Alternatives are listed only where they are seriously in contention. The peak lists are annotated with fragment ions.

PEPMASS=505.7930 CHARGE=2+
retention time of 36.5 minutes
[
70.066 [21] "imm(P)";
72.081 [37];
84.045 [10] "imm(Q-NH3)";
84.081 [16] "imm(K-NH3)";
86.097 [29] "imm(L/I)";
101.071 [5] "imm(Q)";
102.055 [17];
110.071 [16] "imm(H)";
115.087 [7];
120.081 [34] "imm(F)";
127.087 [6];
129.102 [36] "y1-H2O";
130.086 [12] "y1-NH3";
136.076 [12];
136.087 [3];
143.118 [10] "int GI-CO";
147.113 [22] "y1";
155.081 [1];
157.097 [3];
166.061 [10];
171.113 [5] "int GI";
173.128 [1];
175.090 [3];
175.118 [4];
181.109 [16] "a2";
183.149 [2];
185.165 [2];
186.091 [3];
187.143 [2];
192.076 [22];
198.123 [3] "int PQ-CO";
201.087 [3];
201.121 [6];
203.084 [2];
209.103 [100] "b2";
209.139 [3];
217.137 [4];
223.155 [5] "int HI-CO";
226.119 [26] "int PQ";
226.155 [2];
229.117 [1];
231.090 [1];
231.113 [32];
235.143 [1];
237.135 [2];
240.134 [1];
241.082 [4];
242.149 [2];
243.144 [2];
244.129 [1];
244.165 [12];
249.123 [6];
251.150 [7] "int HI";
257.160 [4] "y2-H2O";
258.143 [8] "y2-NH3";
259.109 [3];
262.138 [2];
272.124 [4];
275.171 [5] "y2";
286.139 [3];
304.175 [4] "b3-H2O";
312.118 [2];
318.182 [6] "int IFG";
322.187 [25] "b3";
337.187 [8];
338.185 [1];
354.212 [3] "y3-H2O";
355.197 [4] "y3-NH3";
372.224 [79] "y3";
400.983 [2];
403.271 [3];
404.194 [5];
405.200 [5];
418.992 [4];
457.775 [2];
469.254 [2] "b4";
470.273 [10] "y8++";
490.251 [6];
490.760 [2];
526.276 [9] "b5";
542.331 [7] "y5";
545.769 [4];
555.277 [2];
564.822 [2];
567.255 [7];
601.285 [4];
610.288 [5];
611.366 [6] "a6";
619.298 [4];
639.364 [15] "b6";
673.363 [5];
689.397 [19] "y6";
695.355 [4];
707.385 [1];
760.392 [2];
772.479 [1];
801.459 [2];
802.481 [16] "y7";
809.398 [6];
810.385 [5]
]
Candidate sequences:
  AHIFGIPQK 99%
Molecular formula: C48H75N13O11; Error: +0.5 ppm; Cleavages seen: 8 of 8; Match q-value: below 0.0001; Organism: Nasonia vitripennis; Neutral mass: 1009.571 Da; Order taken from the database: none

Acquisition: Sample organism: Nasonia vitripennis. Tissues crushed in liquid nitrogen, lysed in PBS with 0.1% SDS and protease inhibitors; 15 µg short-run SDS-PAGE, single band in-gel reduced, alkylated, trypsin-digested; label-free nanoLC-MS/MS on Q Exactive HF. Enzymatic digestion was performed using trypsin. For these measurements the instrument was Q Exactive HF.